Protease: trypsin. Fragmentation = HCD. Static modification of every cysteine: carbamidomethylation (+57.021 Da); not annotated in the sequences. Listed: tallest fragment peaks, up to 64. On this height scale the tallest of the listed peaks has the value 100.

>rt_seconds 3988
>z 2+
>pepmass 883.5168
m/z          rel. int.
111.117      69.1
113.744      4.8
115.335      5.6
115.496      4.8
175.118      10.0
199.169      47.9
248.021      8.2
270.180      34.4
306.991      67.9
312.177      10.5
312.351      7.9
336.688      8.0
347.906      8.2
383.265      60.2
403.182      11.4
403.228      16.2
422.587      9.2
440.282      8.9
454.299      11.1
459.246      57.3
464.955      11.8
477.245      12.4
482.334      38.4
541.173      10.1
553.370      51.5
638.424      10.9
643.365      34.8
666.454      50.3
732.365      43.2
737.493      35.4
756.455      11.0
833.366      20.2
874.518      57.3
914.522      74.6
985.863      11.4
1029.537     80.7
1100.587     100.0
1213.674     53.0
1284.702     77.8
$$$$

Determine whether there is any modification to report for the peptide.
No, nothing to report.

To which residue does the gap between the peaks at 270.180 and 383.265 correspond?
The match is leucine or isoleucine (L/I): gap 113.085, residue mass 113.084.

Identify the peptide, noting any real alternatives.
#1 GIVLVALADGTLAIFHR (confident)

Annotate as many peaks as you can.
mz,ion
175.12,y1+
312.18,y2+
459.25,y3+
643.37,y5+
756.46,y6+
914.52,y8+
1029.54,y9+
1100.59,y10+
1213.67,y11+
1284.70,y12+
270.18,b3+
383.27,b4+
482.33,b5+
553.37,b6+
666.45,b7+
737.49,b8+
874.52,precursor-H2O++

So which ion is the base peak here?
The ion observed at m/z 1100.587 is y10+. It represents the last 10 residues (ADGTLAIFHR), charge 1+.

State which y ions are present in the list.
y1, y2, y3, y5, y6, y8, y9, y10, y11 and y12.